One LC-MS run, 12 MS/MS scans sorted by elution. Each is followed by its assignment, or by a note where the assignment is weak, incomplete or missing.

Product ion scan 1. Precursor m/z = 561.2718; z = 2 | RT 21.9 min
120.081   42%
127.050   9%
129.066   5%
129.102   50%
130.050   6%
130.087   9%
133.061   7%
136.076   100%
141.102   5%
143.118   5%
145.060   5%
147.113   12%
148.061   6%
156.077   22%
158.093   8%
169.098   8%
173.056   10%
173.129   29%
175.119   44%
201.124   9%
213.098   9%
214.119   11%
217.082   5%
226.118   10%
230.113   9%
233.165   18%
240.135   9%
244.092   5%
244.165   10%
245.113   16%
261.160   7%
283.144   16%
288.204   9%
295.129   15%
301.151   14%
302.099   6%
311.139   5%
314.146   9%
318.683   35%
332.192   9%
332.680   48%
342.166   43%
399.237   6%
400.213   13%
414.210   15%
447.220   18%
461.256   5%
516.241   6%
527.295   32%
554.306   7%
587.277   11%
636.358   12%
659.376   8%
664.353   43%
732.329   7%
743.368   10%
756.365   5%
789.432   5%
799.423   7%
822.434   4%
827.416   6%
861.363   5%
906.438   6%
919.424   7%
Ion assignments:
y1: 148.061
y2: 295.129
b3: 399.237
b4: 527.295
b5: 664.353
b5²⁺: 332.680
b6: 827.416
b6²⁺: 414.210
y1-H2O: 130.050
a5: 636.358
a6: 799.423
F immonium: 120.081
Y immonium: 136.076
Putative IDs:
  RIEQHYFE (prob. 95%)
PTMs: none
Taxon: Mus musculus

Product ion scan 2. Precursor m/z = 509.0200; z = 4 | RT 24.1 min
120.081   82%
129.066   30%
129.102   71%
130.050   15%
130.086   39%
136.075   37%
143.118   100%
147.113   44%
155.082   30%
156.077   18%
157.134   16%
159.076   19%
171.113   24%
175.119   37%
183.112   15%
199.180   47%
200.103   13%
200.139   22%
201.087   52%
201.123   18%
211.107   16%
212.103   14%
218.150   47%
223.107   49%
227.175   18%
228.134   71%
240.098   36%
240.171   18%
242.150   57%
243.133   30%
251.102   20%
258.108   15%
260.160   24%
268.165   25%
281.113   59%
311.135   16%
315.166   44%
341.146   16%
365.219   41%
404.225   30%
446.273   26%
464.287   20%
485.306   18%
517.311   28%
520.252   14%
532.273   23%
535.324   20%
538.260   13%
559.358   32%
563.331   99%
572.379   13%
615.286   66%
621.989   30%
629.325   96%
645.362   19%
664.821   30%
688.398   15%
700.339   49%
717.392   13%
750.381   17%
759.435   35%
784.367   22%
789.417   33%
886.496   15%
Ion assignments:
y1: 147.113
y2: 218.150
y3: 365.219
y3²⁺: 183.112
y4: 464.287
y5: 535.324
b2: 171.113
b3: 268.165
b13²⁺: 700.339
y1-H2O: 129.102
y1-NH3: 130.086
y2-H2O: 200.139
y2-NH3: 201.123
y4-H2O: 446.273
b8-H2O: 886.496
a2: 143.118
a3: 240.171
F immonium: 120.081
Putative IDs:
  AVPLRHETHGGEDVAVFAK (prob. 90%)
PTMs: none

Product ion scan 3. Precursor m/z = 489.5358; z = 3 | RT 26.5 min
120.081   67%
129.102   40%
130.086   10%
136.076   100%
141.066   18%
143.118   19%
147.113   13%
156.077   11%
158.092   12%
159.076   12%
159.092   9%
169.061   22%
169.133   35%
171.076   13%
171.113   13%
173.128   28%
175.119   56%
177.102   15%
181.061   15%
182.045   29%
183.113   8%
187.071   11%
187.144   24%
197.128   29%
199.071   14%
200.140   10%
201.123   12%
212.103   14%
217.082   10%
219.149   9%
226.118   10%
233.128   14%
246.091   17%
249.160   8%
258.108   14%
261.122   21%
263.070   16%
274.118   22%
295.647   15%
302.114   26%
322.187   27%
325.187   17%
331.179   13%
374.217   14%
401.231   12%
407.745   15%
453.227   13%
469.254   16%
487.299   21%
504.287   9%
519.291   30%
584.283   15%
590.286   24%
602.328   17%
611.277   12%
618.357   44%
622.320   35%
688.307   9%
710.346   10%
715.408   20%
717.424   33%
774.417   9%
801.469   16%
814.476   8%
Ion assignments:
y1: 175.119
y2: 322.187
y3: 469.254
y4: 584.283
b2: 187.071
y1-NH3: 158.092
b2-H2O: 169.061
a2: 159.076
F immonium: 120.081
Putative IDs:
  EGGDNHASDDFFR (prob. 80%)
  something unlisted (prob. 20%)

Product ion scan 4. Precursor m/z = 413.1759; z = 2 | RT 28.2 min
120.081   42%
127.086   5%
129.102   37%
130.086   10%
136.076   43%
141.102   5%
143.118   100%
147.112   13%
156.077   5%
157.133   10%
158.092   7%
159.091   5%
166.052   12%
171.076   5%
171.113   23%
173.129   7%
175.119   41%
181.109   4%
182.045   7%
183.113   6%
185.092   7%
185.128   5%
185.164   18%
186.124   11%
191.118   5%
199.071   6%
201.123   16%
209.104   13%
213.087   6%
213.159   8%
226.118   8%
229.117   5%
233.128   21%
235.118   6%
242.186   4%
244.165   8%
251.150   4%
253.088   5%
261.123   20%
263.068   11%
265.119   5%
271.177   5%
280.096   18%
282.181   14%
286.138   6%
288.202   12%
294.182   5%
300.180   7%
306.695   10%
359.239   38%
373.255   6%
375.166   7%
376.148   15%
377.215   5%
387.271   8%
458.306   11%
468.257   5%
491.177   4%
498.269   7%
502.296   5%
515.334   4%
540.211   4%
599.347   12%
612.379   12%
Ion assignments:
y1: 166.052
y2: 280.096
y4: 540.211
b2: 171.113
b3: 286.138
y2-NH3: 263.068
a2: 143.118
PYN internal: 375.166
DPY internal: 376.148
Y immonium: 136.076
Putative IDs:
  GLDPYNM[+15.9949] (prob. 35%)
  something unlisted (prob. 65%)

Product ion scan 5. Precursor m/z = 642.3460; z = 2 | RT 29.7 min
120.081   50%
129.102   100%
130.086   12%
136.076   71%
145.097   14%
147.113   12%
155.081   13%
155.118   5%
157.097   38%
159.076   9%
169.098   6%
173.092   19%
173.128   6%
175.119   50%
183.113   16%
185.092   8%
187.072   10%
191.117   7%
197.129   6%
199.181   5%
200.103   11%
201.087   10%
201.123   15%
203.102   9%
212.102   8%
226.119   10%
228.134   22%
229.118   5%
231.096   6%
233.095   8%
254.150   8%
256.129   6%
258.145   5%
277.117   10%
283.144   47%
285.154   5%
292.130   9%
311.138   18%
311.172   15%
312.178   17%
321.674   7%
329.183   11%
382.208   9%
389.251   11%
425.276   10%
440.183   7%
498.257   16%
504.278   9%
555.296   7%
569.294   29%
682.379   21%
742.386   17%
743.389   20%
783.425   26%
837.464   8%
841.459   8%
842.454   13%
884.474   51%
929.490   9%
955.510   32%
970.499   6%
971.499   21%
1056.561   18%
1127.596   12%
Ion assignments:
y1: 147.113
y9: 955.510
y10: 1056.561
y11: 1127.596
b2: 157.097
b3: 228.134
b4: 329.183
y1-NH3: 130.086
y2-H2O: 258.145
y7-H2O: 743.389
y11-H2O²⁺: 555.296
b4-H2O: 311.172
a2: 129.102
PVG internal: 254.150
Putative IDs:
  GVATPPVGEVTEK (prob. 80%)
  something unlisted (prob. 20%)

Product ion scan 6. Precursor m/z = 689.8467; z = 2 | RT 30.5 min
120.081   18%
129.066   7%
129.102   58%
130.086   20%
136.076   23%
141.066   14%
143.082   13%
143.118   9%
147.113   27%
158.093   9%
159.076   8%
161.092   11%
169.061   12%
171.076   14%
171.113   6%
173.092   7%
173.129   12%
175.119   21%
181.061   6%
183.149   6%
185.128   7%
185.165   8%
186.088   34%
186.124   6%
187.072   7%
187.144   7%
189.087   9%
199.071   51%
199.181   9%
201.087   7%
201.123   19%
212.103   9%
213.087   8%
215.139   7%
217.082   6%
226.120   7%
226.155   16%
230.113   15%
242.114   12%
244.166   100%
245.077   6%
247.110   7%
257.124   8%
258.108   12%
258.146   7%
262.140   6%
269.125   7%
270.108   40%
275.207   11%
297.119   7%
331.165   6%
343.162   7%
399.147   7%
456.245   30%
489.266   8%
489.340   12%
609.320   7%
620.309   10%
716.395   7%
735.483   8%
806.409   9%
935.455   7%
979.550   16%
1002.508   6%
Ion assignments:
y1: 147.113
y2: 244.166
y4: 456.245
y6: 716.395
b2: 189.087
y1-H2O: 129.102
y1-NH3: 130.086
y2-H2O: 226.155
b2-H2O: 171.076
b3-H2O: 258.108
a2: 161.092
F immonium: 120.081
Putative IDs:
  STSGTTQFIPDPK (prob. 90%)
PTMs: none
Taxon: Mus musculus

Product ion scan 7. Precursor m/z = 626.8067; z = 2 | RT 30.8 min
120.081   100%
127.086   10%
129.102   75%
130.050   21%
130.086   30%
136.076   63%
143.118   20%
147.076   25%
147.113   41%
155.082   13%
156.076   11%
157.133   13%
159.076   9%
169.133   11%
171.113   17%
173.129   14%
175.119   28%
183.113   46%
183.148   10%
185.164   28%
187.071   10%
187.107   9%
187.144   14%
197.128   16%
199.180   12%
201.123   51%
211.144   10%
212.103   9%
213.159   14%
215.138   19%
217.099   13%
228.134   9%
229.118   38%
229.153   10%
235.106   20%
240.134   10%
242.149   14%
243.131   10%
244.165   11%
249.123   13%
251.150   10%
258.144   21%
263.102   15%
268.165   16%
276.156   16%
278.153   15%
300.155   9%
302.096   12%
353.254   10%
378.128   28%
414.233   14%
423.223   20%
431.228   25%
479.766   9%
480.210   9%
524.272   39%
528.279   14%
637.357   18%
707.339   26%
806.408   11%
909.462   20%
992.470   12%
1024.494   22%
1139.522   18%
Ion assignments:
y1: 147.113
y2: 276.156
y3: 423.223
y4: 524.272
y5: 637.357
y8: 909.462
y9: 1024.494
y10: 1139.522
b2: 229.118
y1-H2O: 129.102
y1-NH3: 130.086
y2-H2O: 258.144
a2: 201.123
F immonium: 120.081
Putative IDs:
  LN[+0.9840]DGSQITFEK (prob. 99%)
PTMs: deamidation on N2
Taxon: Mus musculus

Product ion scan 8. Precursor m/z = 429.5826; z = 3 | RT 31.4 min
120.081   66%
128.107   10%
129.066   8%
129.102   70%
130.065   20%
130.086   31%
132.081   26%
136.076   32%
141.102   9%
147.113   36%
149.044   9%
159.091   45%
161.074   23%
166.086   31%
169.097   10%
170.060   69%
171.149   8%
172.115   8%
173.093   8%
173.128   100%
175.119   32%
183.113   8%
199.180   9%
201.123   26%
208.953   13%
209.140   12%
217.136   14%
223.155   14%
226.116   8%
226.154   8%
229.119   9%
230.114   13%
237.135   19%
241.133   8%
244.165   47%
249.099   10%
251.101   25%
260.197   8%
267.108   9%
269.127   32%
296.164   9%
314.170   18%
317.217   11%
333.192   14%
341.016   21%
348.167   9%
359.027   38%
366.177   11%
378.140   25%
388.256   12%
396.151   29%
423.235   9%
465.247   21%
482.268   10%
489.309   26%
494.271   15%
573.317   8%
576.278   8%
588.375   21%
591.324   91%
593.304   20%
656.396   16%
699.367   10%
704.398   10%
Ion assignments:
y1: 147.113
y2: 260.197
y3: 317.217
y4: 388.256
y5: 489.309
y6: 588.375
b6: 699.367
y1-H2O: 129.102
y1-NH3: 130.086
b2-H2O: 226.116
Putative IDs:
  KDIDQVVTAGLK (prob. 90%)
PTMs: none
Taxon: Mus musculus

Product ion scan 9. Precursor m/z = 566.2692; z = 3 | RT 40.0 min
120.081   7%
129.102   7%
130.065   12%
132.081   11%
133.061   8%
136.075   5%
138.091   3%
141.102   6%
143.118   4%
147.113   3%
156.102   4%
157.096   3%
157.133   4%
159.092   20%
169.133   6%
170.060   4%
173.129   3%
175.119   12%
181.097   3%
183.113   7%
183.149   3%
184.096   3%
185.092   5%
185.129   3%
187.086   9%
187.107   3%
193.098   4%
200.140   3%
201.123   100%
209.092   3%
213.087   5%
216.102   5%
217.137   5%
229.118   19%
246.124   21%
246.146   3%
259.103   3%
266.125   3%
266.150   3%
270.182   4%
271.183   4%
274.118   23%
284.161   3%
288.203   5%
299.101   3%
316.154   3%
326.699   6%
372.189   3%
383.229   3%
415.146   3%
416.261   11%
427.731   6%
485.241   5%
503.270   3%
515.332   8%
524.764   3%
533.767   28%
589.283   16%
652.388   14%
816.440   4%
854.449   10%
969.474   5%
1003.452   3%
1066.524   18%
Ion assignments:
y1: 175.119
y2: 288.203
y3: 416.261
y4: 515.332
y5: 652.388
y5²⁺: 326.699
y7: 854.449
y7²⁺: 427.731
y8: 969.474
y8²⁺: 485.241
y9: 1066.524
y9²⁺: 533.767
b2: 229.118
b3: 316.154
y9-H2O²⁺: 524.764
y10-H2O²⁺: 589.283
a2: 201.123
PD-CO internal: 185.092
PD internal: 213.087
SW-CO internal: 246.124
SW internal: 274.118
PDSD internal: 415.146
W immonium: 159.092
Putative IDs:
  DLSWEPDSDHVQLR (prob. 99%)
PTMs: none
Taxon: Mus musculus

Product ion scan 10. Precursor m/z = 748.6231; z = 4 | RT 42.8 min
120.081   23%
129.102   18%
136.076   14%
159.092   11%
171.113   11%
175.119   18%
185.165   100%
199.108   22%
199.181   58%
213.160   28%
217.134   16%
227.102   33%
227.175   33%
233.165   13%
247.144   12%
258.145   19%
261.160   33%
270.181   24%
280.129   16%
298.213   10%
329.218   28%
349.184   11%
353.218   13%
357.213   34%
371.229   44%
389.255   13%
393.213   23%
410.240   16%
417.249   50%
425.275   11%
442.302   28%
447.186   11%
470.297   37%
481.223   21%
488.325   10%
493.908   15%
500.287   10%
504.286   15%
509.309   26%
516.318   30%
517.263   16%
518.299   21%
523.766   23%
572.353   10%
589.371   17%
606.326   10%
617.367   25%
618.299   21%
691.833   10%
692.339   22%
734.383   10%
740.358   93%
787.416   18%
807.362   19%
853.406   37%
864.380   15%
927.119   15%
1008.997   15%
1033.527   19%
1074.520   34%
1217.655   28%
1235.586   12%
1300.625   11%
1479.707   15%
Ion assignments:
y1: 175.119
y3: 349.184
y5: 606.326
y6: 734.383
y9: 1033.527
y9²⁺: 517.263
y11: 1235.586
y11²⁺: 618.299
y12²⁺: 691.833
y13: 1479.707
y13²⁺: 740.358
y13³⁺: 493.908
y15²⁺: 853.406
y25³⁺: 927.119
b2: 213.160
a2: 185.165
PFSN[+0.9840] internal: 447.186
PSQEHL internal: 692.339
F immonium: 120.081
Putative IDs:
  VIPSQEHLDGPLPEPFSN[+0.9840]GEIQKESSR (prob. 90%)
PTMs: deamidation on N18
Taxon: Mus musculus

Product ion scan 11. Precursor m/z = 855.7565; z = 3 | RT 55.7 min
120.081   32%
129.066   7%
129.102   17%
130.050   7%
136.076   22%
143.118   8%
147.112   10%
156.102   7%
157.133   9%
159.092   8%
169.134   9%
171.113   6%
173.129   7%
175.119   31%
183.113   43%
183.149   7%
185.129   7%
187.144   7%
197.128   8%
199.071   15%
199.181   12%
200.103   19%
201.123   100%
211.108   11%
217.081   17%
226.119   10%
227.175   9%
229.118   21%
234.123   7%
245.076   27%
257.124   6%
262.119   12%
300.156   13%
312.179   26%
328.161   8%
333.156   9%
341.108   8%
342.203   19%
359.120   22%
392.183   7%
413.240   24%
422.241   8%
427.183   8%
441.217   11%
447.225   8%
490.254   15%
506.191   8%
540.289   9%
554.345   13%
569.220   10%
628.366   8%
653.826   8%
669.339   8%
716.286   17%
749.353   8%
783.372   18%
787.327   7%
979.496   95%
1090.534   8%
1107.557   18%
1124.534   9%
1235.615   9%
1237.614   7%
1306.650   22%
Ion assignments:
y1: 175.119
y2: 312.179
y3: 441.217
y4: 540.289
y5: 669.339
y6: 783.372
y6²⁺: 392.183
y8: 979.496
y8²⁺: 490.254
y9: 1107.557
y10: 1235.615
y11: 1306.650
y11²⁺: 653.826
b2: 229.118
y9-NH3: 1090.534
b2-H2O: 211.108
b5-H2O: 569.220
b6-H2O: 716.286
b7-H2O: 787.327
a2: 201.123
AI-CO internal: 157.133
PV-CO internal: 169.134
AI internal: 185.129
PV internal: 197.128
LI-CO internal: 199.181
AQ internal: 200.103
N[+0.9840]E-CO internal: 217.081
QP internal: 226.119
LI internal: 227.175
NF-CO internal: 234.123
N[+0.9840]E internal: 245.076
QQ internal: 257.124
NF internal: 262.119
AID internal: 300.156
AQQ internal: 328.161
NFA internal: 333.156
N[+0.9840]EN-H2O internal: 341.108
IDL internal: 342.203
N[+0.9840]EN internal: 359.120
AIDL internal: 413.240
FAID internal: 447.225
N[+0.9840]ENF internal: 506.191
F immonium: 120.081
Putative IDs:
  EVN[+0.9840]ENFAIDLIAQQPVNEVEHR (prob. 50%)
  EVNEN[+0.9840]FAIDLIAQQPVNEVEHR (prob. 45%)
Taxon: Mus musculus

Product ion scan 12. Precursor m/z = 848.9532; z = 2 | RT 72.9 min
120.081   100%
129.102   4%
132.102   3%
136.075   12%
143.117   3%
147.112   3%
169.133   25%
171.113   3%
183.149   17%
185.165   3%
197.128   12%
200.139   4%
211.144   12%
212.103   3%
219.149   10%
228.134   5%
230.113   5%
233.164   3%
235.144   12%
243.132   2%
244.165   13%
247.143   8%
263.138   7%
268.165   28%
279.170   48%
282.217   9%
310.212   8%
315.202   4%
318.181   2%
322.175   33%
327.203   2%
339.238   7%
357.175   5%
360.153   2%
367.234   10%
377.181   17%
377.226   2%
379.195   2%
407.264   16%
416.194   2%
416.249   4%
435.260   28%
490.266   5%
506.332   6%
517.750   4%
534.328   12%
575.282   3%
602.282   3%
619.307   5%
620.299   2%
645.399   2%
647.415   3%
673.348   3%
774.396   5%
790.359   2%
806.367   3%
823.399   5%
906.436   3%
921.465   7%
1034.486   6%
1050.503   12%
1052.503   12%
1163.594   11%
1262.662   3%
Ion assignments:
y1: 132.102
y2: 279.170
y6: 645.399
b2: 263.138
b3: 377.181
b4: 490.266
b5: 619.307
b7: 823.399
b9: 1052.503
b3-NH3: 360.153
b5-NH3: 602.282
b7-NH3: 806.367
b8-H2O: 906.436
b9-H2O: 1034.486
a2: 235.144
PVA internal: 268.165
AVF internal: 318.181
VNL internal: 327.203
NLE internal: 357.175
PVAV internal: 367.234
F immonium: 120.081
Y immonium: 136.075
Putative IDs:
  YVNLEGFTQPVAVFL (prob. 99%)
PTMs: none
Taxon: Mus musculus

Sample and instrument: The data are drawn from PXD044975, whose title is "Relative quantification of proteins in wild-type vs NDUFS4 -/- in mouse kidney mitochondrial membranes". In terms of species, the sample is from Mus musculus. Kidney mitochondrial membranes (20 µg) digested with trypsin in 0.5% deoxycholate for 48 h; deoxycholate removed by ethyl acetate extraction; nano C18 reverse-phase LC, 84 min gradient; Q Exactive Plus, HCD top-10 DDA, label-free. Sample conditions: material: kidney mitochondrial membranes; genotype: wild type; health: healthy; time: age 4-5 weeks. Enzymatic digestion was performed using trypsin. Ions fragmented via HCD.